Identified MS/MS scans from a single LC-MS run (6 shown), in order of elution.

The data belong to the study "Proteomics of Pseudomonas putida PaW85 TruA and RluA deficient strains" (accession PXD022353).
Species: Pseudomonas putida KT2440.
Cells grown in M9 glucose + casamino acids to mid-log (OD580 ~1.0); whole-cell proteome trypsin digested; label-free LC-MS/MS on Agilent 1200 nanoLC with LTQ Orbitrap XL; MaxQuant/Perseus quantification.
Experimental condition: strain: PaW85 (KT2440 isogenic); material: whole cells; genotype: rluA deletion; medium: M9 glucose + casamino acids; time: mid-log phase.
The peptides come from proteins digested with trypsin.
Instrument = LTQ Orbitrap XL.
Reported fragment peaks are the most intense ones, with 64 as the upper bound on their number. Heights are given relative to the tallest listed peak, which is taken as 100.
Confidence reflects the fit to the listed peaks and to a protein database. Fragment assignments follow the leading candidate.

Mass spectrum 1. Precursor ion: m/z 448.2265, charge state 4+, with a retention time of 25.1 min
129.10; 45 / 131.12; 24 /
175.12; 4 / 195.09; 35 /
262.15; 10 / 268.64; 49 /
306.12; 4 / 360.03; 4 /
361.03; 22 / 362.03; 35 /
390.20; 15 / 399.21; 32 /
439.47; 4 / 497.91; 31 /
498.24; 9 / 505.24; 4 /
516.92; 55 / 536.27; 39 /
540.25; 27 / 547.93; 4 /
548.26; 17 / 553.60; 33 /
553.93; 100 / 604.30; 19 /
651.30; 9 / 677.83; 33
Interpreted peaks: y1 at 175.12; y2 at 262.15; y3 at 399.21; y4 at 536.27; y4^2 at 268.64; y5 at 651.30; y6^2 at 390.20; y9^2 at 540.25; y10^2 at 604.30; y11^2 at 677.83; y12^3 at 497.91; y13^3 at 516.92; int GH at 195.09
Best match: LQGHFKANDKDHHSR
How sure: very strong, 99%
Runners-up: none close
Modifications: none
Calculated mass: 1788.8768 Da
Residues the ladder does not order: L1-Q2, A7-D9

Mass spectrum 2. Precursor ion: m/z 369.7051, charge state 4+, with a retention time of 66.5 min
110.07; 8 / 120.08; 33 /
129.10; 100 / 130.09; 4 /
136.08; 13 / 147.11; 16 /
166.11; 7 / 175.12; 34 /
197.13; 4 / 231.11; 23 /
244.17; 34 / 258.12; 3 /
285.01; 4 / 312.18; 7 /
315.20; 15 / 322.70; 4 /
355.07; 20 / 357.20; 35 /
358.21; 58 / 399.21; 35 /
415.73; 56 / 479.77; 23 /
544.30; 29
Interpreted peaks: y1 at 175.12; y2^2 at 166.11; y5^2 at 322.70; y6^2 at 358.21; y7^2 at 415.73; y8^2 at 479.77; y9^2 at 544.30; b2-18 at 258.12; Imm-F at 120.08
Best match: QFIEKDAALERR
How sure: very strong, 99%
Runners-up: none close
Modifications: none
Calculated mass: 1474.7892 Da
Residues the ladder does not order: Q1-I3, A8-E10

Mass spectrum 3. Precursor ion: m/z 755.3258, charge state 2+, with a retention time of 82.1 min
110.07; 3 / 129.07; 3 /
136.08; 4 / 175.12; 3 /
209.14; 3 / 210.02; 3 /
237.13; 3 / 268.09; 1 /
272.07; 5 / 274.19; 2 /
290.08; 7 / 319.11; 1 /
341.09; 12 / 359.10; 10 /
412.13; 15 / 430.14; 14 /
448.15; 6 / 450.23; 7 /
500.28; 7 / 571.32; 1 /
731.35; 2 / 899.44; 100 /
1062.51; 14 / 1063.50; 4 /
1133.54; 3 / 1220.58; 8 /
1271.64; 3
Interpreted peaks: y1 at 175.12; y2 at 274.19; y4 at 500.28; y5 at 571.32; y6 at 731.35; y8 at 899.44; y8^2 at 450.23; y9 at 1062.51; y10 at 1133.54; y11 at 1220.58; b2 at 290.08; b4 at 448.15; b2-18 at 272.07; b3-18 at 359.10; b4-18 at 430.14; int C(+57.02)SA at 319.11; Imm-Y at 136.08
Best match: EC(+57.02)SAYPAC(+57.02)APEVR
How sure: very strong, 99%
Runners-up: none close
Modifications: carbamidomethylation on C2 and carbamidomethylation on C8
Calculated mass: 1508.6388 Da
Residues the ladder does not order: E1-C2, P6-A7, P10-E11

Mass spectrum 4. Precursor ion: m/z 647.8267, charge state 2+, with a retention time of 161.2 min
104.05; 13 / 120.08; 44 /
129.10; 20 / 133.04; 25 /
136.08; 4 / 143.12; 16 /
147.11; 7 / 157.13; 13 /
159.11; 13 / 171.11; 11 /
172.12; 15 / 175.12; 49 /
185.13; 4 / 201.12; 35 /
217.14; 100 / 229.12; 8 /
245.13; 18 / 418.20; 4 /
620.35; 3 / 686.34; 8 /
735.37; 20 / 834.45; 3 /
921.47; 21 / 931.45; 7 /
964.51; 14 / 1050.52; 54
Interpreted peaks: y1 at 175.12; y5 at 620.35; y6 at 735.37; y7 at 834.45; y8 at 921.47; y9 at 1050.52; b2 at 245.13; a2 at 217.14; int LA-28 at 157.13; int LA at 185.13; Imm-M at 104.05; Imm-F at 120.08
Best match: MIESVDNFLAR
How sure: very strong, 99%
Runners-up: none close
Modifications: none
Calculated mass: 1293.6387 Da
Residues the ladder does not order: M1-I2, N7-A10

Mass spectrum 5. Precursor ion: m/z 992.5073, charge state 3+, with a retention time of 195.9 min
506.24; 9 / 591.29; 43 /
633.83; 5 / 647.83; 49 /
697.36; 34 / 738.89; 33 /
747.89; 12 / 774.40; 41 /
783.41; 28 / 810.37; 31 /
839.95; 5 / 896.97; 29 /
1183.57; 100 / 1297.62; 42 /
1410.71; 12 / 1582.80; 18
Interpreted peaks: y7 at 810.37; y10 at 1183.57; y11 at 1297.62; y12 at 1410.71; y14 at 1582.80; b8^2 at 506.24; b10^2 at 591.29; b11^2 at 647.83; b12^2 at 697.36; b13^2 at 747.89; b14^2 at 783.41; b15^2 at 839.95; b16^2 at 896.97; b13-18^2 at 738.89; b14-18^2 at 774.40
Best match: C(+57.02)RELVEHSIGLVTALNPYIGYENATR
How sure: strong, 90%
Runners-up: none close
Modifications: carbamidomethylation on C1
Calculated mass: 2974.4971 Da
Residues the ladder does not order: C1-S8, I9-G10, P17-I19, G20-R26

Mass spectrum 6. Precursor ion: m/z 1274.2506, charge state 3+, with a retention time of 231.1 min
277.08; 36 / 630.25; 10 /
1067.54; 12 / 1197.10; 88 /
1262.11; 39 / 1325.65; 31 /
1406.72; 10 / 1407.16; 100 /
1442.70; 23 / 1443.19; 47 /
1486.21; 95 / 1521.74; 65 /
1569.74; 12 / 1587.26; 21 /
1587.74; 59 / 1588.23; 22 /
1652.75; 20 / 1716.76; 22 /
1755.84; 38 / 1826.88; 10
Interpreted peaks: y11 at 1406.72; y12 at 1569.74; y13 at 1755.84; y14 at 1826.88; y19^2 at 1197.10; y21^2 at 1325.65; y22^2 at 1407.16; y23^2 at 1442.70; y24^2 at 1486.21; y25^2 at 1521.74; y26^2 at 1587.26; b2 at 277.08; b27^2 at 1652.75; b5-18 at 630.25
Best match: EM(+15.99)IEEMASAYQEPEQVIAWYYKNDQQLNEVR
How sure: strong, 90%
Runners-up: none close
Modifications: oxidation on M2
Calculated mass: 3819.7396 Da
Residues the ladder does not order: E1-M2, I3-E5, Q11-E12, P13-I17, Y21-L27, N28-R31